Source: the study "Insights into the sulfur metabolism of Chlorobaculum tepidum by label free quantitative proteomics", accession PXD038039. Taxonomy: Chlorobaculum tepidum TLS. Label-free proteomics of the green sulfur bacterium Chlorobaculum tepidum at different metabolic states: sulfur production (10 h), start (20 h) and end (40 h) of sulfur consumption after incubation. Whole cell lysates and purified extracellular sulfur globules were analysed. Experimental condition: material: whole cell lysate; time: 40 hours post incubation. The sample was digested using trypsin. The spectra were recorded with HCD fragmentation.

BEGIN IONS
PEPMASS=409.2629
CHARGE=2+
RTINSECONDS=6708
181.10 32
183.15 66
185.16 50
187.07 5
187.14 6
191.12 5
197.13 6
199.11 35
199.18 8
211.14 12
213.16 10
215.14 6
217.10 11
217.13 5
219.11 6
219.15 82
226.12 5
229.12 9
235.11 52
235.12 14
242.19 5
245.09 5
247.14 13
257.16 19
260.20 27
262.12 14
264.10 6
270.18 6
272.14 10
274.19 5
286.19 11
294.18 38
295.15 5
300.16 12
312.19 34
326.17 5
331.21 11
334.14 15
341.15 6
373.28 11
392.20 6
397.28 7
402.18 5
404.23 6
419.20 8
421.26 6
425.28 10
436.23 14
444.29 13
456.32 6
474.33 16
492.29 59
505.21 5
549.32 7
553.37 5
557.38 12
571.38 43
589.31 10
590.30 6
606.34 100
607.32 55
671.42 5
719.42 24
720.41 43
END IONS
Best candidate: VFPTILK
Chance of being right: 0.95
Formula: C41H68N8O9; Theoretical neutral mass: 816.5109 Da; Precursor error: +0.4 ppm; Share of listed intensity explained: 19%; Cleavages seen: 5 of 6; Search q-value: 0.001; Species: Chlorobaculum tepidum; Neutral mass: 816.511 Da; Order not shown by the fragments: V1-F2
Fragment matches:
| m/z | ion |
|---|---|
| 260.20 | y(2) |
| 373.28 | y(3) |
| 474.33 | y(4) |
| 571.38 | y(5) |
| 286.19 | y(5)²⁺ |
| 247.14 | b(2) |
| 671.42 | b(6) |
| 242.19 | y(2)-H2O |
| 456.32 | y(4)-H2O |
| 553.37 | y(5)-H2O |
| 219.15 | a(2) |
Probable second peptide in the scan: VLGLFNR, 2+, precursor 409.75. Ions: b(2) 213.16, b(3) 270.18, y(3) 436.23, y(4) 549.32, y(5) 606.34, y(6) 719.42